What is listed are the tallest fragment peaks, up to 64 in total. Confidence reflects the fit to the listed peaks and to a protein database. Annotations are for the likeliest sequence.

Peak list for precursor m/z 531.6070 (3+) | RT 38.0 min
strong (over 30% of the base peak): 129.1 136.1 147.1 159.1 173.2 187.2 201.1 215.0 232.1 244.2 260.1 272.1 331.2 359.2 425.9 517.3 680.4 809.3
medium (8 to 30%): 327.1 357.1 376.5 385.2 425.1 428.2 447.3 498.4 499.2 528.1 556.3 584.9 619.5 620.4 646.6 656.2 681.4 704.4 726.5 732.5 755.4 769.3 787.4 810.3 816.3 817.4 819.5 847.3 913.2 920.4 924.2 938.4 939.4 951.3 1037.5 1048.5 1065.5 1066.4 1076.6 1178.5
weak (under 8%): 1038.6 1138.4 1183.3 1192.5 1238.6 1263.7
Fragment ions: 136.1 Imm-Y | 159.1 Imm-W | 232.1 y2 | 327.1 b3 | 331.2 y3 | 499.2 y4-H2O | 517.3 y4 | 556.3 b6 | 680.4 y5 | 809.3 y6 | 810.3 y6 M+1 | 920.4 y7-H2O | 938.4 y7 | 1037.5 y8 | 1038.6 y8 M+1 | 1076.6 b10 | 1192.5 y10-NH3
Proposed peptide: KTPGTAVEEYWVGR, 99%
Elemental formula: C72H109N19O22
Monoisotopic mass: 1591.7995 Da
Order not fixed by the main ion series: K1-P3, G4-A6, G13-R14

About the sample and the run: In terms of species, the sample is from Xenopus laevis. Sample conditions: material: egg extract; extract: biotinylated H3.3 N-terminal tail peptide pull-down, streptavidin beads. The sample was digested using trypsin. Spectra were recorded on Orbitrap Fusion using HCD fragmentation. Expect fragment mass errors of up to 0.5 m/z.